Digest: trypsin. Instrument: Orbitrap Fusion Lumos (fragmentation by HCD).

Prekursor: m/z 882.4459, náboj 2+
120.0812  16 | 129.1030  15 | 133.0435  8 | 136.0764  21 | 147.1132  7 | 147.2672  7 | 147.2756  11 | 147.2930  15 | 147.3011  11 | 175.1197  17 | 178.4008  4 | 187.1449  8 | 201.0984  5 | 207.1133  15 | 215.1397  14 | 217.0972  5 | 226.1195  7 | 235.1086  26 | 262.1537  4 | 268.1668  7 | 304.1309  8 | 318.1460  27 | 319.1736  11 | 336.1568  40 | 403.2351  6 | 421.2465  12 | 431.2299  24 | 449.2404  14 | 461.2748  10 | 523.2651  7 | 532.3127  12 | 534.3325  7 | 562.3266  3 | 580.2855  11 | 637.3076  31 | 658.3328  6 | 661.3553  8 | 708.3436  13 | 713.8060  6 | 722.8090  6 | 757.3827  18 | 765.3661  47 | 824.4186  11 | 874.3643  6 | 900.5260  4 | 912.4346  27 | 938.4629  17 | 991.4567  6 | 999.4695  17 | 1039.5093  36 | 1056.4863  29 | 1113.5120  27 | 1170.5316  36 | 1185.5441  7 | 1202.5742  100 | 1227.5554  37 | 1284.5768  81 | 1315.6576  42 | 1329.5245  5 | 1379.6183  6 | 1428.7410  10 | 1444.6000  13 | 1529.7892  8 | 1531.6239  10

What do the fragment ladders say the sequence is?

The 2+ precursor ion, m/z 882.4459, has neutral mass 1762.877 Da.

Take water plus a proton (19.018) as the start and read the y series from the C-terminus:
y1 147.1132: +128.0954 = K
y(n) 461.2748: +314.1616 = a gap that may be K + W (this step gives no order)
y(n) 532.3127: +71.0379 = A
y(n) 661.3553: +129.0426 = E
y(n) 824.4186: +163.0633 = Y
y(n) 938.4629: +114.0443 = N
y(n) 1039.5093: +101.0464 = T
y(n) 1202.5742: +163.0649 = Y
y(n) 1315.6576: +113.0834 = L/I
y(n) 1428.7410: +113.0834 = L/I
y(n) 1529.7892: +101.0482 = T
Delta mass, final y ion to intact peptide (MH+): 234.10 = a gap that may be A + Y, or F + S, or H + P (this step gives no order)

For the b series, read from the N-terminus and start from a proton (1.007):
b2 235.1086: +234.1013 = a gap that may be A + Y, or F + S, or H + P (this step gives no order)
b3 336.1568: +101.0482 = T
b4 449.2404: +113.0836 = L/I
b5 562.3266: +113.0862 = L/I

These steps get as far as [234.1013 Da]TLLYTNYEA[314.1616 Da]K, leaving the gaps open. Each L may be isoleucine.

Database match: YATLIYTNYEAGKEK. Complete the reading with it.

- YA: calculated 234.100, observed 234.1013
- GKE: calculated 314.159, observed 314.1616
The peptide's calculated mass is 1762.878 Da.

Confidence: 99%
Marked peaks:
- 1202.57: y10
- 1315.66: y11
- 336.16: b3
- 1039.51: y9
- 318.15: b3-H2O
- 235.11: b2
- 431.23: b4-H2O
- 136.08: imm(Y)
- 938.46: y8
- 207.11: a2
- 129.10: y1-H2O
- 215.14: int. TL
- 449.24: b4
- 421.25: a4
- 532.31: y5
- 824.42: y7
- 1428.74: y12
- 461.27: y4
- 1529.79: y13
- 661.36: y6
- 187.14: int. TL-CO
- 147.11: y1
- 534.33: a5
- 1185.54: y10-NH3
- 658.33: y11(2+)
- 217.10: b2-H2O
- 562.33: b5